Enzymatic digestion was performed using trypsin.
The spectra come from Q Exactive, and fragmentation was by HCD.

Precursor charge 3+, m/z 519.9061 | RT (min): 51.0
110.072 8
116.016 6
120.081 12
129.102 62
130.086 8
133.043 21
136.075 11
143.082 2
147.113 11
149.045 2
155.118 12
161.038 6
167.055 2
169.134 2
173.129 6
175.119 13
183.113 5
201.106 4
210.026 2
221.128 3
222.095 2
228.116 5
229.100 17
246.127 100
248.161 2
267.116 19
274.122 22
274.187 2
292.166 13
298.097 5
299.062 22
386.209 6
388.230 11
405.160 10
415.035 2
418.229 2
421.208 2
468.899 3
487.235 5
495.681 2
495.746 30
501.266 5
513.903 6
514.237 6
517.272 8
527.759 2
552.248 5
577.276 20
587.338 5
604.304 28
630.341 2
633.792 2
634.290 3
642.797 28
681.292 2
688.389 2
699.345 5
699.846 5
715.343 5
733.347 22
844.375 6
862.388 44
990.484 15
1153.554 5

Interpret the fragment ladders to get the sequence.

Taking the precursor at m/z 519.9061 with its charge of 3+, we get a neutral mass of 1556.696 Da.

From the C-terminus, the y series, with water plus one proton (19.018) as its origin:
y1 175.119: +156.101 = R
y2 274.187: +99.068 = V
y3 388.230: +114.043 = N
y4 517.272: +129.042 = E
y5 604.304: +87.032 = S
y6 733.347: +129.043 = E
y7 862.388: +129.041 = E
y8 990.484: +128.096 = K
y9 1153.554: +163.070 = Y
Mass difference, last y ion to MH+: 404.15 = residues left unassigned

b ions in order from the N-terminus, measured from a proton (1.007):
b2 274.122: +273.115 = tentatively C(+57.02) + L/I, or S + W, order unknown
b3 405.160: +131.038 = M

Putting the steps together: <gap 273.115>MYKEESENVR. This is not a full sequence.

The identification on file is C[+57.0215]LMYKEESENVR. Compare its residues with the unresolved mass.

- C[+57.0215]L: calculated 273.115, observed 273.115
Peptide mass: 1556.696 Da (calculated).

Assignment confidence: confident
Fragment annotation: 133.043 is a1; 136.075 is imm. Y; 175.119 is y1; 246.127 is a2; 274.122 is b2; 274.187 is y2; 292.166 is int YK; 388.230 is y3; 405.160 is b3; 421.208 is int YKE; 487.235 is y8-NH3 2+; 495.746 is y8 2+; 513.903 is precursor-H2O 3+; 514.237 is precursor-H2O 3+ iso1; 517.272 is y4; 552.248 is int MYKE; 577.276 is y9 2+; 604.304 is y5; 633.792 is y10-H2O 2+; 634.290 is y10-NH3 2+; 642.797 is y10 2+; 699.345 is y11 2+; 699.846 is y11 2+ iso1; 715.343 is y6-H2O; 733.347 is y6; 844.375 is y7-H2O; 862.388 is y7; 990.484 is y8; 1153.554 is y9